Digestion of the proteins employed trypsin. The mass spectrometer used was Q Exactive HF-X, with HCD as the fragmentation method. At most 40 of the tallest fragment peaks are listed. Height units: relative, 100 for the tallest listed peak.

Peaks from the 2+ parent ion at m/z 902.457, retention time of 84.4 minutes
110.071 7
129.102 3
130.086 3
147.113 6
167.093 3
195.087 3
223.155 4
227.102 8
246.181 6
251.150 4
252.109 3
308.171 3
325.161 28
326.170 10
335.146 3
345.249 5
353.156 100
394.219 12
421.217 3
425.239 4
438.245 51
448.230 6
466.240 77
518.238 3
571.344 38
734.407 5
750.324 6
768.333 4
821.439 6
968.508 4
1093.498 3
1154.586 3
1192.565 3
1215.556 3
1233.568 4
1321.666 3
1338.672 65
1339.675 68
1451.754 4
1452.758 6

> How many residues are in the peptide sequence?
16 amino acid residues.

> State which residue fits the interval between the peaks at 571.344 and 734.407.
The match is tyrosine (Y): gap 163.063, residue mass 163.063.

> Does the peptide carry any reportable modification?
No, none.

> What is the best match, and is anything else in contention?
* TGGHIPSWFSYPEVVK 99%

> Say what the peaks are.
147.113 -> y1+, 246.181 -> y2+, 345.249 -> y3+, 571.344 -> y5+, 734.407 -> y6+, 821.439 -> y7+, 968.508 -> y8+, 1154.586 -> y9+, 1338.672 -> y11+, 1451.754 -> y12+, 353.156 -> b4+, 466.240 -> b5+, 1233.568 -> b11+, 129.102 -> y1-H2O+, 130.086 -> y1-NH3+, 335.146 -> b4-H2O+, 448.230 -> b5-H2O+, 1215.556 -> b11-H2O+, 325.161 -> a4+, 438.245 -> a5+, 167.093 -> internal-GH-CO, 195.087 -> internal-GH, 223.155 -> internal-HI-CO, 227.102 -> internal-PE, 251.150 -> internal-HI, 252.109 -> internal-GGH, 308.171 -> internal-GHI, 326.170 -> internal-PEV, 425.239 -> internal-PEVV, 518.238 -> internal-PSWF, 768.333 -> internal-PSWFSY, 110.071 -> immonium H, 1339.675 -> y11+ isotope, 1452.758 -> y12+ isotope

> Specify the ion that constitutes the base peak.
The peak at m/z 353.156 is the ion b4+, which here means the first 4 residues (TGGH), charge 1+.

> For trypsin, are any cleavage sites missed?
There are none.